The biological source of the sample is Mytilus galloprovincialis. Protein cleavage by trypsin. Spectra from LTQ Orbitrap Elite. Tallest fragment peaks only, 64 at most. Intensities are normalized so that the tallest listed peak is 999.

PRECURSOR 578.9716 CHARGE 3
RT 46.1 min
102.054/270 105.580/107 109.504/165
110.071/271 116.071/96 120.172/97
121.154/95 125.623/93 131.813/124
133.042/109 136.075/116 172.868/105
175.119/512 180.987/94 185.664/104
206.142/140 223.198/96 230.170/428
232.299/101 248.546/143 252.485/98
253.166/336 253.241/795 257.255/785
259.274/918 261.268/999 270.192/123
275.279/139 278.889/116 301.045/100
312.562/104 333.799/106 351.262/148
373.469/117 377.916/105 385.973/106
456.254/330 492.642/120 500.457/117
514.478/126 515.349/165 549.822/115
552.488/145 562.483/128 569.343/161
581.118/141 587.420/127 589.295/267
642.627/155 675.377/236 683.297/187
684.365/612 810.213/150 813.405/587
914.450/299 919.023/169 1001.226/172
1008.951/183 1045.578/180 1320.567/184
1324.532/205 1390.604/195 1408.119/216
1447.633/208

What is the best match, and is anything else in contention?
IRADLDEETC[Carbamidomethyl]K[TMT6plex]R
Confidence: near certain
Other contenders: n/a

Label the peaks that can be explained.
[(102.054, "E immonium"), (133.042, "C(cam) immonium"), (175.119, "y1"), (230.170, "cleaved tag"), (253.166, "b2-NH3"), (270.192, "b2"), (456.254, "b4"), (515.349, "y2-NH3"), (569.343, "b5"), (675.377, "y3-NH3"), (684.365, "b6"), (813.405, "b7")]